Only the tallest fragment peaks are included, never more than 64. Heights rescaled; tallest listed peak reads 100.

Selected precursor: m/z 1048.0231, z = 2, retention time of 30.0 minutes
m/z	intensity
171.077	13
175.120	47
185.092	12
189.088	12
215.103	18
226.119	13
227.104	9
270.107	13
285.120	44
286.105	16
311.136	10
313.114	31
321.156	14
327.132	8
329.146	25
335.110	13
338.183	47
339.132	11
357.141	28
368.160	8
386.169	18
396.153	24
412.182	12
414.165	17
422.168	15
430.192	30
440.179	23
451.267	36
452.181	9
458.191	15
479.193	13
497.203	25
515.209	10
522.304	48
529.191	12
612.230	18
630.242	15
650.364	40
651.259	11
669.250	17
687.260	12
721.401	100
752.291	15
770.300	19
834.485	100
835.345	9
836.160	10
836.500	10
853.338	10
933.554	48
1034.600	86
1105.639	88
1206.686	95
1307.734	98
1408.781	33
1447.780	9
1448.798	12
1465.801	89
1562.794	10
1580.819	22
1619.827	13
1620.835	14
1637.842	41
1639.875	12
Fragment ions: y1 +R = 175.120, y2 +Y = 338.183, y3 +I = 451.267, y4 +A = 522.304, y5 +Q = 650.364, y6 +A = 721.401, y7 +L = 834.485, y8 +V = 933.554, y9 +T = 1034.600, y10 +A = 1105.639, y11 +T = 1206.686, y12 +T = 1307.734, y13 +T = 1408.781, y14 +G = 1465.801, y15 +D = 1580.819, y16 +G = 1637.842, b2 +TS = 189.088, b3 +D(-18.01) = 286.105, b5 +TA = 458.191, b6 +G = 515.209, b7 +D = 630.242, b8 +G = 687.260, y2-NH3 = 321.156, y16-NH3 = 1620.835, b2-H2O = 171.077, b5-H2O = 440.179, b6-H2O = 497.203, b7-H2O = 612.230, b8-H2O = 669.250, b9-H2O = 770.300, a5 = 430.192, int(D(-18.01)TA) = 270.107, int(D(-18.01)TAG) = 327.132, int(SD(-18.01)TA) = 357.141
Sequences that fit:
- TSD(-18.01)TAGDGTTTATVLAQAIYR - tentative
- TSDT(-18.01)AGDGTTTATVLAQAIYR - doubtful
- T(-18.01)SDTAGDGTTTATVLAQAIYR - doubtful
These differ only in where the modification sits.
Source protein: Chaperonin GroEL (groEL, A0A0K2G9S5)
Protein positions: 80-100
Protein's organism: Nitrospira moscoviensis

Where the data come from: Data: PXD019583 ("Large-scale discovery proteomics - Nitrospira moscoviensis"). The biological source of the sample is Nitrospira moscoviensis. Experimental condition: strain: M-1; genome: NZ_CP011801.1; material: cells; medium: NOB mineral salts medium with nitrite; setting: membrane bioreactor, steady state; extract: membrane protein fraction (DDM solubilised). enzyme=trypsin. The instrument used was Q Exactive.